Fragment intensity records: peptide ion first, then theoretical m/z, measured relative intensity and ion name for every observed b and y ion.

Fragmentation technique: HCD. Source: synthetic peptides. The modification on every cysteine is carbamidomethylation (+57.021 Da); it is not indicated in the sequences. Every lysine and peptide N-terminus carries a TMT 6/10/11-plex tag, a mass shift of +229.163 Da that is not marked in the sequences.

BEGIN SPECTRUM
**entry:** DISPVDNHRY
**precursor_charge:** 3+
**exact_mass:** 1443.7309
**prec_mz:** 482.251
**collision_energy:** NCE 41
238.124; 3 <y3^2>
295.146; 2 <y4^2>
338.182; 7 <y2>
345.197; 54 <b1>
458.281; 50 <b2>
475.241; 9 <y3>
545.313; 100 <b3>
589.284; 27 <y4>
704.311; 30 <y5>
803.379; 10 <y6>
856.461; 3 <b6>
900.432; 5 <y7>
END SPECTRUM

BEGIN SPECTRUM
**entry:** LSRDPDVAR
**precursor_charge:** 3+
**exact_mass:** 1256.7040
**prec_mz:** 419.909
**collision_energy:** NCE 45
175.119; 100 <y1>
246.156; 17 <y2>
279.156; 1 <y5^2>
293.697; 12 <b3^2>
343.254; 26 <b1>
345.224; 53 <y3>
351.211; 24 <b4^2>
399.737; 3 <b5^2>
430.286; 16 <b2>
457.251; 25 <b6^2>
460.251; 17 <y4>
557.304; 38 <y5>
672.331; 3 <y6>
END SPECTRUM

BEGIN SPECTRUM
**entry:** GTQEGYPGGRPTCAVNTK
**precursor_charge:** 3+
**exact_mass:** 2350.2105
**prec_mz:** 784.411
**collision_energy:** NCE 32
287.192; 17 <b1>
376.276; 25 <y1>
388.239; 18 <b2>
477.323; 19 <y2>
516.298; 21 <b3>
560.305; 16 <y8^2>
591.366; 34 <y3>
616.815; 100 <b10^2>
645.341; 51 <b4>
690.435; 25 <y4>
695.377; 6 <y11^2>
702.362; 27 <b5>
743.904; 64 <y12^2>
825.435; 13 <y13^2>
831.399; 18 <b14^2>
853.946; 79 <y14^2>
865.425; 83 <b6>
880.933; 15 <b15^2>
918.467; 18 <y15^2>
982.497; 17 <y16^2>
1033.020; 13 <y17^2>
1119.603; 39 <y8>
END SPECTRUM

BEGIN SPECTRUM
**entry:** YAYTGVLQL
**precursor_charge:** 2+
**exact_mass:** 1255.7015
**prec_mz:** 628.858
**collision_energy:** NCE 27
132.102; 4 <y1>
260.160; 22 <y2>
373.245; 8 <y3>
464.271; 3 <b2>
627.334; 6 <b3>
728.382; 5 <b4>
785.403; 47 <b5>
884.472; 100 <b6>
997.556; 44 <b7>
1125.614; 1 <b8>
END SPECTRUM

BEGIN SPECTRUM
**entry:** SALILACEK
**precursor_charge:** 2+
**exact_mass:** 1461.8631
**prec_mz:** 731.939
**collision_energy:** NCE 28
317.202; 35 <b1>
376.276; 54 <y1>
388.239; 53 <b2>
501.323; 91 <b3>
505.318; 21 <y2>
614.407; 100 <b4>
665.349; 54 <y3>
727.492; 73 <b5>
736.386; 86 <y4>
798.529; 35 <b6>
849.470; 72 <y5>
958.559; 8 <b7>
962.554; 33 <y6>
1075.638; 16 <y7>
1087.602; 10 <b8>
1146.675; 11 <y8>
END SPECTRUM

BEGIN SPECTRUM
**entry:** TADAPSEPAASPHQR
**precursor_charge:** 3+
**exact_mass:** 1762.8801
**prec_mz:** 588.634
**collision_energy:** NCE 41
175.119; 20 <y1>
220.622; 5 <y3^2>
269.148; 5 <y4^2>
303.178; 6 <y2>
331.218; 7 <b1>
402.255; 7 <b2>
440.236; 6 <y3>
517.282; 100 <b3>
537.289; 25 <y4>
588.319; 78 <b4>
624.321; 19 <y5>
685.372; 4 <b5>
695.358; 31 <y6>
766.395; 27 <y7>
772.404; 15 <b6>
863.448; 46 <y8>
901.446; 19 <b7>
992.491; 5 <y9>
END SPECTRUM

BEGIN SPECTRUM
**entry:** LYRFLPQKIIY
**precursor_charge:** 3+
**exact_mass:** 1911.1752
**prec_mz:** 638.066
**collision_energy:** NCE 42
295.165; 36 <y2>
331.713; 100 <b3^2>
343.254; 68 <b1>
405.247; 23 <b4^2>
461.789; 23 <b5^2>
495.813; 11 <y6^2>
506.318; 45 <b2>
510.316; 17 <b6^2>
574.345; 33 <b7^2>
662.419; 21 <b3>
765.507; 41 <y4>
785.471; 18 <y10^2>
809.487; 24 <b4>
893.566; 20 <y5>
922.571; 27 <b5>
990.619; 91 <y6>
1147.682; 23 <b7>
END SPECTRUM

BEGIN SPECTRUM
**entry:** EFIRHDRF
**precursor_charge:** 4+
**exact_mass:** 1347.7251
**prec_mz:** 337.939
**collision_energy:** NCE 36
166.086; 6 <y1>
287.640; 10 <y4^2>
322.187; 35 <y2>
359.213; 100 <b1>
365.691; 14 <y5^2>
388.237; 4 <b4^2>
422.233; 25 <y6^2>
437.214; 29 <y3>
495.767; 4 <y7^2>
506.281; 23 <b2>
574.273; 35 <y4>
619.365; 5 <b3>
END SPECTRUM

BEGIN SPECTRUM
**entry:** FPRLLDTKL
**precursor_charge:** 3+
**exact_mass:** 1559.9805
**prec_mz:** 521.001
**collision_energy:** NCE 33
132.102; 2 <y1>
315.700; 12 <b3^2>
372.242; 2 <b4^2>
377.239; 10 <b1>
428.784; 4 <b5^2>
486.297; 100 <b6^2>
489.360; 10 <y2>
536.821; 3 <b7^2>
590.407; 54 <y3>
592.882; 11 <y8^2>
705.434; 17 <y4>
715.450; 2 <b8^2>
818.518; 4 <y5>
931.603; 3 <y6>
971.588; 2 <b6>
END SPECTRUM

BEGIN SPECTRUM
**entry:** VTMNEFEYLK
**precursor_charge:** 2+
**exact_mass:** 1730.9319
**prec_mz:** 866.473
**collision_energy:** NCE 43
329.239; 100 <b1>
376.276; 92 <y1>
430.286; 72 <b2>
489.360; 40 <y2>
561.327; 27 <b3>
652.423; 35 <y3>
675.370; 32 <b4>
781.466; 13 <y4>
804.412; 40 <b5>
928.534; 10 <y5>
951.481; 14 <b6>
1057.577; 4 <y6>
1080.523; 23 <b7>
1171.620; 4 <y7>
1243.587; 6 <b8>
1302.660; 2 <y8>
1356.671; 2 <b9>
1403.708; 2 <y9>
END SPECTRUM

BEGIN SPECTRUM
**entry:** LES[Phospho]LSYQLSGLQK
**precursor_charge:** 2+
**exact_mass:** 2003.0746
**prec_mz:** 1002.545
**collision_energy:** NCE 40
343.254; 76 <b1>
376.276; 100 <y1>
472.297; 83 <b2>
504.334; 64 <y2>
617.418; 22 <y3>
674.440; 49 <y4>
761.472; 59 <y5>
839.411; 2 <b5>
874.556; 36 <y6>
1002.615; 22 <y7>
1165.678; 12 <y8>
1252.710; 17 <y9>
1365.794; 5 <y10>
END SPECTRUM

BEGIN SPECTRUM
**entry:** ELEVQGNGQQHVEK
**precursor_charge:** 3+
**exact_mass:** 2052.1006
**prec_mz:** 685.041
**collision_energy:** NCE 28
359.213; 12 <b1>
371.226; 56 <y4^2>
376.276; 25 <y1>
435.256; 15 <y5^2>
472.297; 8 <b2>
499.285; 4 <y6^2>
505.318; 100 <y2>
527.796; 20 <y7^2>
584.817; 6 <y8^2>
601.339; 30 <b3>
604.387; 83 <y3>
613.328; 15 <y9^2>
677.357; 4 <y10^2>
700.408; 32 <b4>
725.368; 85 <b11^2>
726.891; 15 <y11^2>
741.446; 54 <y4>
774.902; 59 <b12^2>
791.413; 6 <y12^2>
828.466; 33 <b5>
839.423; 21 <b13^2>
847.955; 11 <y13^2>
869.504; 15 <y5>
885.488; 8 <b6>
999.531; 13 <b7>
1056.552; 9 <b8>
1184.611; 20 <b9>
1312.669; 22 <b10>
END SPECTRUM

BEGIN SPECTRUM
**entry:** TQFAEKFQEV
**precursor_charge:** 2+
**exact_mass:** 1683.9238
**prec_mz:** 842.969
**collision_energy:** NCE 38
331.218; 94 <b1>
459.276; 79 <b2>
582.345; 100 <b6^2>
606.345; 69 <b3>
655.879; 54 <b7^2>
677.382; 55 <b4>
719.908; 89 <b8^2>
784.430; 84 <b9^2>
806.425; 78 <b5>
879.514; 54 <y5>
1008.556; 35 <y6>
1079.593; 45 <y7>
1226.662; 35 <y8>
1354.720; 17 <y9>
END SPECTRUM

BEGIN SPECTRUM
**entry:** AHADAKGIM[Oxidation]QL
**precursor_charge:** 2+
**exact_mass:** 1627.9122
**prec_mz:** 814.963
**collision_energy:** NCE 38
260.160; 4 <y2>
301.207; 87 <b1>
407.196; 3 <y3>
438.266; 62 <b2>
509.303; 28 <b3>
526.816; 33 <b6^2>
555.327; 39 <b7^2>
596.334; 8 <y9^2>
611.869; 63 <b8^2>
624.330; 100 <b4>
664.863; 5 <y10^2>
685.387; 13 <b9^2>
695.367; 15 <b5>
749.416; 5 <b10^2>
934.559; 4 <y6>
1005.596; 11 <y7>
1052.625; 3 <b6>
1109.647; 5 <b7>
1120.623; 4 <y8>
1191.661; 4 <y9>
1222.731; 3 <b8>
1328.719; 4 <y10>
END SPECTRUM